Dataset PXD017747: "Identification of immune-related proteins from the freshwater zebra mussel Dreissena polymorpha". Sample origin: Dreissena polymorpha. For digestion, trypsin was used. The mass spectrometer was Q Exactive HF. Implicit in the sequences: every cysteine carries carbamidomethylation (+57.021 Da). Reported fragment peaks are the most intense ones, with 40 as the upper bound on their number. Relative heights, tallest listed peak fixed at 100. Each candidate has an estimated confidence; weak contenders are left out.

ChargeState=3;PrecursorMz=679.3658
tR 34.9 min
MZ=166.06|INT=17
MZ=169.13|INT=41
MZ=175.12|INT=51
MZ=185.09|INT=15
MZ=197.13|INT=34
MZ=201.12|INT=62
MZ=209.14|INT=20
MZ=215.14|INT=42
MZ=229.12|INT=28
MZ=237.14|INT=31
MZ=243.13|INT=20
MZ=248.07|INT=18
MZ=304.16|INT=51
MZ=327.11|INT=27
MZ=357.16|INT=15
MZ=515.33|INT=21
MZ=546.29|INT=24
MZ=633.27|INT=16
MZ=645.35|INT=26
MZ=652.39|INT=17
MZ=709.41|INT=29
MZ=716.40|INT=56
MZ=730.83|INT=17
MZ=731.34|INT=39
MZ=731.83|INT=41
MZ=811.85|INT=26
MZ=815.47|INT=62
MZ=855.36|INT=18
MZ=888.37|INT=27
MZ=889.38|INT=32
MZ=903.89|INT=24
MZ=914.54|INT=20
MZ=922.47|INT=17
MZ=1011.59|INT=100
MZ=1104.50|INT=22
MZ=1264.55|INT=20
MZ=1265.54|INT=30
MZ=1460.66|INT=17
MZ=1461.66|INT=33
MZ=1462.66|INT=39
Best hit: KQDKYSM(+15.99)KPVVAVLEER
Est. probability: 99%
Modified residues: oxidation on M7; Mass error: -0.8 ppm; Matched intensity: 28%; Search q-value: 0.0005; Organism: Dreissena polymorpha; Order taken from the database: K1-K8, P9-V10, A12-V13, L14-E15
Annotation: 175.12 [y1], 304.16 [y2], 546.29 [y4], 716.40 [y6], 815.47 [y7], 1011.59 [y9]